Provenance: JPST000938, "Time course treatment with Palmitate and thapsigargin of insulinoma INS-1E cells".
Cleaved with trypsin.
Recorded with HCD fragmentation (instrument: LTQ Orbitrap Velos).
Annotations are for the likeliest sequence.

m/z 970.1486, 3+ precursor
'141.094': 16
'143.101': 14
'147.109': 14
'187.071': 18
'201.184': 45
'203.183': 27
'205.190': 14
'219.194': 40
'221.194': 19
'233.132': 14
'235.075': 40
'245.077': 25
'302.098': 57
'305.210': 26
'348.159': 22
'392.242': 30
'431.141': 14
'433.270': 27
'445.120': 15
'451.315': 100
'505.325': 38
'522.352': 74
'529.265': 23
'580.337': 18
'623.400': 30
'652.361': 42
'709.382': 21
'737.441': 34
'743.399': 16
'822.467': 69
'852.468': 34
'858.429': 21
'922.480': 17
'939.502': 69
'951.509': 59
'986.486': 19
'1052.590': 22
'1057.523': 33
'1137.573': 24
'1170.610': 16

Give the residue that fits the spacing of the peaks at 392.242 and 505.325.
Observed 113.083, residue mass 113.084, matched to leucine or isoleucine (L/I).

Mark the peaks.
int EG 187.07; int SM[Oxidation] 235.08; int ED 245.08; int GED 302.10; cleaved tag 305.21; int ISM[Oxidation] 348.16; b1 392.24; int EGED 431.14; y1 451.32; b2 505.33; y2 522.35; y3 623.40; b3 652.36; b4 709.38; y4 737.44; b5 822.47; y5 852.47; y6-NH3 922.48; y6 939.50; b6 951.51; y7 1052.59; b8 1137.57

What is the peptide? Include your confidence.
[iTRAQ8plex]-SIM[Oxidation]GLEGEDEGAISM[Oxidation]LSDNTAK[iTRAQ8plex]
Confidence in the match: 99%

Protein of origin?
Sec1 family domain-containing protein 1 (Scfd1, Q62991, Rattus norvegicus), residues 355 to 376.

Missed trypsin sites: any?
Count: 0.

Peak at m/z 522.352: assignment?
m/z 522.352 is y2: the last 2 residues (AK), charge 1+.